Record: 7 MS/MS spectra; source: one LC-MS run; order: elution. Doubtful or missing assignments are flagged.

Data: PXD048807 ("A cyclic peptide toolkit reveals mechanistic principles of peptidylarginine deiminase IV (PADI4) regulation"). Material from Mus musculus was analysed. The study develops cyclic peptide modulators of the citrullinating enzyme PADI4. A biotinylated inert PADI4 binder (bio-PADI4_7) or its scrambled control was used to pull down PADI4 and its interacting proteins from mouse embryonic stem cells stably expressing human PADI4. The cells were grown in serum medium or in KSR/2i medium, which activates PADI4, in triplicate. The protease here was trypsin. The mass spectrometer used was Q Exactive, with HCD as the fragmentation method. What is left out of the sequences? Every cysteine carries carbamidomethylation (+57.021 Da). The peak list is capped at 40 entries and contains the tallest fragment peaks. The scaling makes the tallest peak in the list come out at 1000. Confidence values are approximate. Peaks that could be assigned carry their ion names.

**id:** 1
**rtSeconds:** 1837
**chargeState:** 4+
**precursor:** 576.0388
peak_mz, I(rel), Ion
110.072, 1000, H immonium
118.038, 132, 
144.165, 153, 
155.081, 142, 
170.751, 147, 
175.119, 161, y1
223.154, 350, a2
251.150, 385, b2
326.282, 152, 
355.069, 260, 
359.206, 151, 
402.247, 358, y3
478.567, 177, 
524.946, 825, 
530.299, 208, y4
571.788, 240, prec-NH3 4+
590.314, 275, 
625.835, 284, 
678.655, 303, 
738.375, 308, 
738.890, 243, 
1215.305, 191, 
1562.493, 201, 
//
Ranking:
- HLQEAEDRQEPTLSHQVQR | 60%
- something else | 40%

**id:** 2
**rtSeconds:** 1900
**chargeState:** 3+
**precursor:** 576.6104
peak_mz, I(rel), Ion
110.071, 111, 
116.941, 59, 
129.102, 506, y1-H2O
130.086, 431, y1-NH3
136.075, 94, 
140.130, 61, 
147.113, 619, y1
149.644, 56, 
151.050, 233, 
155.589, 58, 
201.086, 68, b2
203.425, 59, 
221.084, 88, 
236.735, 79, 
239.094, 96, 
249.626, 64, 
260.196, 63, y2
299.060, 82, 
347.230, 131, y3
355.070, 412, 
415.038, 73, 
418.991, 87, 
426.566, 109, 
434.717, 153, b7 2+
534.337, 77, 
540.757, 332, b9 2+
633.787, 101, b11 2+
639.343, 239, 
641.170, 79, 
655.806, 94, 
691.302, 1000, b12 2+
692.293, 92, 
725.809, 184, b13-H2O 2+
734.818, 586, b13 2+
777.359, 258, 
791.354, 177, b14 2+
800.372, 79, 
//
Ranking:
- (+42.01)-ASERPREPDGEDSIK | 99%
Explained intensity: 61%
Residues the ladder does not order: A1-S2, E3-E7, P8-D9, G10-E11

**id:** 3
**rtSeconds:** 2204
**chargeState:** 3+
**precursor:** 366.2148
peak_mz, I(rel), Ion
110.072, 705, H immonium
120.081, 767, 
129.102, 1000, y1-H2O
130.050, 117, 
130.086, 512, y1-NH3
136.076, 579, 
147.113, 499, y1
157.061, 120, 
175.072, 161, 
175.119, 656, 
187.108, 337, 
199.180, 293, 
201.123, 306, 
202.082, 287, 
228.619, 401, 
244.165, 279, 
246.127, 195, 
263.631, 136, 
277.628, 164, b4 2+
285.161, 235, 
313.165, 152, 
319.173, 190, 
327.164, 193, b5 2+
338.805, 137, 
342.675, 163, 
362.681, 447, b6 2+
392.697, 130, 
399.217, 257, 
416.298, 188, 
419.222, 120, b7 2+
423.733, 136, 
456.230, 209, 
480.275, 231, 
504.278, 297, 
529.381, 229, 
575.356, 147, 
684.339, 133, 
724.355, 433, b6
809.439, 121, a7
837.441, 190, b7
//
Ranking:
- HREMVALLK | 99%
Explained intensity: 37%
Residues the ladder does not order: H1-M4

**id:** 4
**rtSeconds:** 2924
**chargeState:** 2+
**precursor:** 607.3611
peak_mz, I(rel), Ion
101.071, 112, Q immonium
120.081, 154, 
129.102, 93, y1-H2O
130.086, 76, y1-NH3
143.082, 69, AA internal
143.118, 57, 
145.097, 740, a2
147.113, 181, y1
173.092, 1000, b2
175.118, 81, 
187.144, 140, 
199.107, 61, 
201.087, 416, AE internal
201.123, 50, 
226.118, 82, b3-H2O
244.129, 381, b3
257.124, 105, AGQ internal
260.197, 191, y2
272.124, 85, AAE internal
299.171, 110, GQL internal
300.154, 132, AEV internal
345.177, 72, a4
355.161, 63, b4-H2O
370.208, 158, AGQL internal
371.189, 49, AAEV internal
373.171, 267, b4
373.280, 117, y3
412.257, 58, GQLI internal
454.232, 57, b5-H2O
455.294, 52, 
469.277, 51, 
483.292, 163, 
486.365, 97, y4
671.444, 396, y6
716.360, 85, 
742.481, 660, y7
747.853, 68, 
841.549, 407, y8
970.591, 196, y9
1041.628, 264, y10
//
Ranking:
- TAAEVAGQLIIK | 99%
Explained intensity: 87%
Residues the ladder does not order: T1-A2, G7-Q8

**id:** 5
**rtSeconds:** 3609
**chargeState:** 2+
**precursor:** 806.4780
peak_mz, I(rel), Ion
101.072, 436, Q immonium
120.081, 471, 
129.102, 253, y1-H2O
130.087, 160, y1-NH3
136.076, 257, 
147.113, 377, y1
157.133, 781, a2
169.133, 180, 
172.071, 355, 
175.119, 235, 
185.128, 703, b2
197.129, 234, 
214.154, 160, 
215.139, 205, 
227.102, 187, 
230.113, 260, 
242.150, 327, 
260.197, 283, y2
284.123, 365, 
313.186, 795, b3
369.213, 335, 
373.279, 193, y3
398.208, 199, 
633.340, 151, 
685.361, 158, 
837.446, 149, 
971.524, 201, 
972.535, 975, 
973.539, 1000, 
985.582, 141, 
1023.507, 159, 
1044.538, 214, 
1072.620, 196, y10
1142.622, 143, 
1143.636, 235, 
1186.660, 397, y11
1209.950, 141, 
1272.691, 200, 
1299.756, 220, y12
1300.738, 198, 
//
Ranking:
- AIQLNSNSVQALLLK | 99%
Explained intensity: 38%
Residues the ladder does not order: A1-I2, S6-L12

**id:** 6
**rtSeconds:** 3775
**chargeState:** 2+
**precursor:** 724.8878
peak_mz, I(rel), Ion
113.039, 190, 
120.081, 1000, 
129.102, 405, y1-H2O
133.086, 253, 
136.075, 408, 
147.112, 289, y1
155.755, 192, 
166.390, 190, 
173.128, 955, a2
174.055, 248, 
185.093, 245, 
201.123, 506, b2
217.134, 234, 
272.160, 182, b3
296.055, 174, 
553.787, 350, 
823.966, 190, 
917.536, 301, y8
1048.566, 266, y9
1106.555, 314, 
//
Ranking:
- SLAEMSTVLQELK | 90%
Explained intensity: 42%
Residues the ladder does not order: S1-L2, S6-L12

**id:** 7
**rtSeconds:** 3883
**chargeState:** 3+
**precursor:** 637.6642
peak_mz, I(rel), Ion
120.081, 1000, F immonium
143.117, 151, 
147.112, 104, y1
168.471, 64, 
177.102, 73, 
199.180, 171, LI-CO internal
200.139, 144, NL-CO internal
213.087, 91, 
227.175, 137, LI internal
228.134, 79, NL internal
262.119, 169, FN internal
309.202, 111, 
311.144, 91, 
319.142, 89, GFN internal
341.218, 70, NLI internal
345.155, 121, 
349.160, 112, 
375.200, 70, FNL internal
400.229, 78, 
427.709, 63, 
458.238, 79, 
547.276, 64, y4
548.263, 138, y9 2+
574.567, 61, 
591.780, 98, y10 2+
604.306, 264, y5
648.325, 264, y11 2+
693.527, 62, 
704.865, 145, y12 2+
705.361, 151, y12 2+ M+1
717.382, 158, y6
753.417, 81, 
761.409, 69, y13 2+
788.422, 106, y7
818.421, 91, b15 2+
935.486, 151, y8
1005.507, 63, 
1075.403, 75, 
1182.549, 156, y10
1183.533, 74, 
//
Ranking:
- AGFNLILSCFAIGDREK | 99%
Explained intensity: 73%
Residues the ladder does not order: A1-N4, D14-R15